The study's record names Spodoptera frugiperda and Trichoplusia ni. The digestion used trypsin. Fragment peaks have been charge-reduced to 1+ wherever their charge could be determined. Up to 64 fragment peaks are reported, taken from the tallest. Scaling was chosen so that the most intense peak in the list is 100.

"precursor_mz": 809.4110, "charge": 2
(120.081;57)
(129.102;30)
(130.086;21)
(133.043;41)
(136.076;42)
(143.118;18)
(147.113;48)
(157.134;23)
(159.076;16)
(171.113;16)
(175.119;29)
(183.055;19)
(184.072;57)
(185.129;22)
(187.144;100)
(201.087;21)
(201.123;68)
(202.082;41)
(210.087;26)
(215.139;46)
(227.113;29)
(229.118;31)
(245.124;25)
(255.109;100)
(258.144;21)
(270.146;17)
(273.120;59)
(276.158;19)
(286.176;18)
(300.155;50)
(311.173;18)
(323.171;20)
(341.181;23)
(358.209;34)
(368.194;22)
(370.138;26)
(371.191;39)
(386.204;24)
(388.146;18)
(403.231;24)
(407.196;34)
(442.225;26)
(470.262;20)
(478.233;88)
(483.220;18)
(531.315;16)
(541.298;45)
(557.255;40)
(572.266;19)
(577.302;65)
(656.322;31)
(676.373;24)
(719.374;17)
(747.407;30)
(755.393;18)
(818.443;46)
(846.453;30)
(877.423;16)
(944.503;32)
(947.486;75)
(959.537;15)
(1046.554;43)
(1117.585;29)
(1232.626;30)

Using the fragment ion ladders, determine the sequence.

Neutral precursor mass: 1616.807 Da, from m/z 809.4110 at charge 2+.

Start at 19.018 (water plus a proton) and follow the y series from the C-terminus:
y1 147.113: +128.095 = K
y2 276.158: +129.045 = E
y3 407.196: +131.038 = M
y4 478.233: +71.037 = A
y5 577.302: +99.069 = V
y6 676.373: +99.071 = V
y7 747.407: +71.034 = A
y8 818.443: +71.036 = A
y9 947.486: +129.043 = E
y10 1046.554: +99.068 = V
y11 1117.585: +71.031 = A
y12 1232.626: +115.041 = D
Last y ion to whole peptide (MH+): 385.19 = unidentified residues

In the b series, reading runs from the N-terminus and begins at a proton (1.007):
b(n) 202.082: +201.075 = a gap that fits N + S (order open)
b(n) 273.120: +71.038 = A
b(n) 386.204: +113.084 = L/I
b(n) 572.266: +186.062 = a gap that fits W, or A + D, or E + G (order open)

So far the sequence reads <201.075>ALDAVEAAVVAMEK, with masses in place of the unread parts. Leu and Ile weigh the same, so both are written L.

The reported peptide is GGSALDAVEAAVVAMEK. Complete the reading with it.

Gap 201.075 -> GGS (201.075)
Whole peptide: calculated 1616.808 Da, measured 1616.807.

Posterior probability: 99%
Assigned peaks:
mz,ion
129.10,y1-18
130.09,y1-17
143.12,AV-28 internal
147.11,y1
157.13,AL-28 internal
159.08,SA internal
171.11,AV internal
184.07,b3-18
185.13,AL internal
201.09,EA internal
201.12,LD-28 internal
202.08,b3
229.12,LD internal
245.12,a4
255.11,b4-18
258.14,y2-18
273.12,b4
276.16,y2
300.16,ALD internal
358.21,a5
368.19,b5-18
371.19,ALDA internal
386.20,b5
407.20,y3
478.23,y4
483.22,b6-18
572.27,b7
577.30,y5
676.37,y6
747.41,y7
818.44,y8
947.49,y9
1046.55,y10
1117.59,y11
1232.63,y12